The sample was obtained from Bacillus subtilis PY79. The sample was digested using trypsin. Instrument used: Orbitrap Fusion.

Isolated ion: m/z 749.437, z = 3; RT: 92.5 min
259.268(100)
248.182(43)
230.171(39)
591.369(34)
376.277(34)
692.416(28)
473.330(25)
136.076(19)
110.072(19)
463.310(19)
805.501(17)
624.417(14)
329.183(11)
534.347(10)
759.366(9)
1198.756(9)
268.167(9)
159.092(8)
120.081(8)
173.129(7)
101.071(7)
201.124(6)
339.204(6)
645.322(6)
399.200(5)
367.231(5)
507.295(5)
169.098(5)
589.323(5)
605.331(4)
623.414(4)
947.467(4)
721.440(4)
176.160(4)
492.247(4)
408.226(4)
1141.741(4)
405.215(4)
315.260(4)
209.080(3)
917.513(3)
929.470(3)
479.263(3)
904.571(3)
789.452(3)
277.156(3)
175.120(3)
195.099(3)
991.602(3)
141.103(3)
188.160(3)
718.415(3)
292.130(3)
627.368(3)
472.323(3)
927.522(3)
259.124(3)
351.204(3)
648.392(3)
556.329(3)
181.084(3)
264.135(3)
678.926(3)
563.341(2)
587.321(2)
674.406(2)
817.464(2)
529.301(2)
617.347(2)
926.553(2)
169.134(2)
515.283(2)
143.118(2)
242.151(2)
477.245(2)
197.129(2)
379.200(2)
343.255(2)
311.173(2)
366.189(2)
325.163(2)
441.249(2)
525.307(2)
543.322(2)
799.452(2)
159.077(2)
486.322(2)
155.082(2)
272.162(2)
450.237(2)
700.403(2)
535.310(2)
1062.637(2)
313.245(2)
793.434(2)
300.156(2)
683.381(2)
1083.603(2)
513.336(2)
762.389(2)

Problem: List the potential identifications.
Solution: SLQYLLAQPAVASVITGASK(tmt)
Est. probability: 0.99

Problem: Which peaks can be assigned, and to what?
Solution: 101.071: imm(Q), 136.076: imm(Y), 173.129: a2, 201.124: b2, 230.171: intact tag, 242.151: internal AVA, 268.167: internal PAV, 272.162: internal ITG, 311.173: b3-H2O, 329.183: b3, 339.204: internal PAVA, 376.277: y1, 405.215: internal LQY, 463.310: y2, 492.247: b4, 525.307: internal PAVASV, 534.347: y3, 587.321: b5-H2O, 591.369: y4, 605.331: b5, 674.406: y5-H2O, 692.416: y5, 700.403: b6-H2O, 718.415: b6, 789.452: b7, 805.501: y6, 904.571: y7, 917.513: b8, 991.602: y8, 1062.637: y9